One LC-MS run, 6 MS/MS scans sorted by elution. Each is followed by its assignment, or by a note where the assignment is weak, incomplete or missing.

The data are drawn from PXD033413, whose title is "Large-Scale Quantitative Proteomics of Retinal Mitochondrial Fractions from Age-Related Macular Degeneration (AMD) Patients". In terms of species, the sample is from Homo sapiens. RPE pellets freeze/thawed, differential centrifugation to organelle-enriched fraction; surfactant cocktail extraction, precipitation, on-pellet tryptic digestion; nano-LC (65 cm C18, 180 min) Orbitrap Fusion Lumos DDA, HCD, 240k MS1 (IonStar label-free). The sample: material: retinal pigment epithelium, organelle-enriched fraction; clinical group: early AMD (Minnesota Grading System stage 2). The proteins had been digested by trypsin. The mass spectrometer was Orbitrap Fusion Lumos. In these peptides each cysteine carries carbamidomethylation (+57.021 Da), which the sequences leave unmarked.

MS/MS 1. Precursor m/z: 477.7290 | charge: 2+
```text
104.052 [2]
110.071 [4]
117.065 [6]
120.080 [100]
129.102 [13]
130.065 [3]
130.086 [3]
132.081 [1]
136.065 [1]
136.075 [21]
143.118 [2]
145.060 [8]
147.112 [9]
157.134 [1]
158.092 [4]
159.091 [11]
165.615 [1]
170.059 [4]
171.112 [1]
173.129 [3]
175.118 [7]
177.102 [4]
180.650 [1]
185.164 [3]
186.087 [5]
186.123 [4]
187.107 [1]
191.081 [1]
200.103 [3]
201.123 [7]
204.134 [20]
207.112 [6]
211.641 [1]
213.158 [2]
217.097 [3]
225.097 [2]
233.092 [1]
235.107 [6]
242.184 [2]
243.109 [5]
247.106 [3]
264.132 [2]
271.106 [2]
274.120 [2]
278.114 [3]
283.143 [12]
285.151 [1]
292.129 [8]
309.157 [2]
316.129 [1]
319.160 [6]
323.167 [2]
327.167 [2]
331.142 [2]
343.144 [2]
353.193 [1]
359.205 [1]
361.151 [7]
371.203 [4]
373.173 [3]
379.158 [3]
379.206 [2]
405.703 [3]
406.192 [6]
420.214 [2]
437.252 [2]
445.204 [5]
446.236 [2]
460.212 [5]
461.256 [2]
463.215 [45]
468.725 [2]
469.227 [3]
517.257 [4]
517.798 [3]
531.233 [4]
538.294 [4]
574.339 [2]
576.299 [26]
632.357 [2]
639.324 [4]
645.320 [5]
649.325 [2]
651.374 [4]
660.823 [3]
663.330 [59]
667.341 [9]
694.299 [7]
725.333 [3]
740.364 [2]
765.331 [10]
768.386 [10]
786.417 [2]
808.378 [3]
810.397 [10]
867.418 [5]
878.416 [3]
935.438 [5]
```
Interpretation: SGFSLGSDGK [99%]
Measured neutral mass: 953.443 Da
Labelled peaks: 147.11 -> y1 +K, 204.13 -> y2 +G, 319.16 -> y3 +D, 406.19 -> y4 +S, 463.22 -> y5 +G, 576.30 -> y6 +L, 663.33 -> y7 +S, 810.40 -> y8 +F, 405.70 -> y8++, 867.42 -> y9 +G, 145.06 -> b2 +SG, 292.13 -> b3 +F, 379.16 -> b4 +S, 129.10 -> y1-H2O, 130.09 -> y1-NH3, 186.12 -> y2-H2O, 187.11 -> y2-NH3, 445.20 -> y5-H2O, 645.32 -> y7-H2O, 274.12 -> b3-H2O, 361.15 -> b4-H2O, 117.07 -> a2, 264.13 -> a3, 468.73 -> parent-H2O++, 143.12 -> int(LG-CO), 171.11 -> int(LG), 173.13 -> int(SL-CO), 201.12 -> int(SL), 207.11 -> int(FS-CO), 217.10 -> int(FS-H2O), 235.11 -> int(FS), 373.17 -> int(LGSD), 120.08 -> immonium F

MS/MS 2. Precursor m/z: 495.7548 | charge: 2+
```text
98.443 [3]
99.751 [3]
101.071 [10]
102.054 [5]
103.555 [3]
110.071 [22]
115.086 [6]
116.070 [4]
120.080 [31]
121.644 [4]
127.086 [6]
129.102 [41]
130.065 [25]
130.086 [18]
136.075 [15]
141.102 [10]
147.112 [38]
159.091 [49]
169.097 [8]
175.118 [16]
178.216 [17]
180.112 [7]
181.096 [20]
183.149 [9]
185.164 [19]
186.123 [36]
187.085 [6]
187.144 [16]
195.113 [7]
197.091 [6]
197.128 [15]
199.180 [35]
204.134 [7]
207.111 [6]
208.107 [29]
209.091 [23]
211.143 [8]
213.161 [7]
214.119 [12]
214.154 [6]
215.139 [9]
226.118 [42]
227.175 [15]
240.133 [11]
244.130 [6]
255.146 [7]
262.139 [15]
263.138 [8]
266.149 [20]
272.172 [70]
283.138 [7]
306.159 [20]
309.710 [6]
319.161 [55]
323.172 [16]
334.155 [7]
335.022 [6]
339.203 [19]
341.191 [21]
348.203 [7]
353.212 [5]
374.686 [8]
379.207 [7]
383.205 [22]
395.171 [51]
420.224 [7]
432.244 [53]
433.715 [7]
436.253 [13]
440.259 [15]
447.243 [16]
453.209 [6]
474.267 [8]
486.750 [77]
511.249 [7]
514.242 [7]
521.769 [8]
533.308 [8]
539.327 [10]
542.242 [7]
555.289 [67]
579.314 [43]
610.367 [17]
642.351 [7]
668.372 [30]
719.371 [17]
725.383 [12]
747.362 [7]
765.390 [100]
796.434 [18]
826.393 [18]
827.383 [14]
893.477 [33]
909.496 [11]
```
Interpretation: QPWFLGDK [99%]
Measured neutral mass: 989.495 Da
Labelled peaks: 147.11 -> y1 +K, 262.14 -> y2 +D, 319.16 -> y3 +G, 432.24 -> y4 +L, 579.31 -> y5 +F, 765.39 -> y6 +W, 226.12 -> b2 +QP, 129.10 -> y1-H2O, 130.09 -> y1-NH3, 244.13 -> y2-H2O, 374.69 -> y6-NH3++, 208.11 -> b2-H2O, 209.09 -> b2-NH3, 395.17 -> b3-NH3, 542.24 -> b4-NH3, 826.39 -> b7-H2O, 101.07 -> a1, 486.75 -> parent-H2O++, 306.16 -> int(WF-CO), 334.16 -> int(WF), 120.08 -> immonium F, 159.09 -> immonium W
Probably mixed in: EKVGDITILVNNAAVVHGK [z=4] - 204.13 -> y2, 341.19 -> y3, 440.26 -> y4, 539.33 -> y5, 610.37 -> y6

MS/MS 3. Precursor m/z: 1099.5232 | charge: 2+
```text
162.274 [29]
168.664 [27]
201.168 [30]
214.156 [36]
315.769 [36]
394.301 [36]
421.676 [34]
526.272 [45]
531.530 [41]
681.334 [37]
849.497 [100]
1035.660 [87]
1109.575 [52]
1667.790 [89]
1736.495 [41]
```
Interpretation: QLMASPSQDMEMPLINQHK [60%] / something else [40%]
Measured neutral mass: 2197.032 Da
Labelled peaks: 526.27 -> y4, 849.50 -> y7 +PLI, 1109.58 -> y9 +EM, 1667.79 -> y14, 214.16 -> a2

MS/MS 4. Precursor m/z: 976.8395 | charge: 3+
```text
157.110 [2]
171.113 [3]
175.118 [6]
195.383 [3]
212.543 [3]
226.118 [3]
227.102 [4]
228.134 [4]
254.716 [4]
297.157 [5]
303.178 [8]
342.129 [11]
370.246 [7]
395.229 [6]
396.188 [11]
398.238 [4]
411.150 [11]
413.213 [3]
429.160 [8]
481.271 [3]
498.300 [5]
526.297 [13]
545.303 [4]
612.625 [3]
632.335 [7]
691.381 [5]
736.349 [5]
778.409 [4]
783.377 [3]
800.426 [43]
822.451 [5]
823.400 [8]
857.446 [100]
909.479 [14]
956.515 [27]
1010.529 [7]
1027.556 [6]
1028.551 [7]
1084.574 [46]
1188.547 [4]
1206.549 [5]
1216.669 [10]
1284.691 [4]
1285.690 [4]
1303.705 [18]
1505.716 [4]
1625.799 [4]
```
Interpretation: GLGGLQPAQSPPLSPEDSLGAVGPASLEQR [99%]
Measured neutral mass: 2927.497 Da
Labelled peaks: 175.12 -> y1 +R, 303.18 -> y2 +Q, 545.30 -> y4 +LE, 632.34 -> y5 +S, 800.43 -> y7 +PA, 857.45 -> y8 +G, 956.52 -> y9 +V, 1027.56 -> y10 +A, 1084.57 -> y11 +G, 1284.69 -> y13 +SL, 1625.80 -> y16 +PED, 1010.53 -> y20++, 171.11 -> b2 +GL, 228.13 -> b3 +G, 398.24 -> b5 +GL, 526.30 -> b6 +Q, 822.45 -> b9 +PAQ, 909.48 -> b10 +S, 1216.67 -> b13 +PPL, 1303.71 -> b14 +S, 157.11 -> y1-H2O, 1285.69 -> b14-H2O, 370.25 -> a5, 498.30 -> a6, 226.12 -> int(QP), 227.10 -> int(PE), 297.16 -> int(QPA), 342.13 -> int(PED), 395.23 -> int(SPPL), 429.16 -> int(SPED), 1028.55 -> y10 M+1

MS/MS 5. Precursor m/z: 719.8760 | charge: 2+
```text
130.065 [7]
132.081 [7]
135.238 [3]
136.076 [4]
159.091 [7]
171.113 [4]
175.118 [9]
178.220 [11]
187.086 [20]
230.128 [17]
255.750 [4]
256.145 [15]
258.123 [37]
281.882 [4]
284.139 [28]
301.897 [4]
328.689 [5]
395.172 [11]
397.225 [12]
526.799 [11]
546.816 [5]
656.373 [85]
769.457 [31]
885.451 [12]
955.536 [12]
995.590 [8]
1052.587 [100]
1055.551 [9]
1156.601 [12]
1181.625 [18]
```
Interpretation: AWEPWLPAEALR [99%]
Measured neutral mass: 1437.737 Da
Labelled peaks: 175.12 -> y1 +R, 656.37 -> y6, 328.69 -> y6++, 769.46 -> y7 +L, 955.54 -> y8 +W, 1052.59 -> y9 +P, 526.80 -> y9++, 1181.63 -> y10 +E, 258.12 -> b2 +AW, 230.13 -> a2, 256.15 -> int(PW-CO), 284.14 -> int(PW), 397.23 -> int(PWL), 159.09 -> immonium W

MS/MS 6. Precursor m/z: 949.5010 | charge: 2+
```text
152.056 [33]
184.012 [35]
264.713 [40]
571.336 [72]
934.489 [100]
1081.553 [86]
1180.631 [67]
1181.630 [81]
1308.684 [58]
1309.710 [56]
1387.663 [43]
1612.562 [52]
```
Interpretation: FLESLGAVFPHEPWLR [90%]
Measured neutral mass: 1896.987 Da
Labelled peaks: 571.34 -> y4, 934.49 -> y7 +PHE, 1081.55 -> y8 +F, 1180.63 -> y9 +V, 1308.68 -> y11 +GA, 1181.63 -> y9 M+1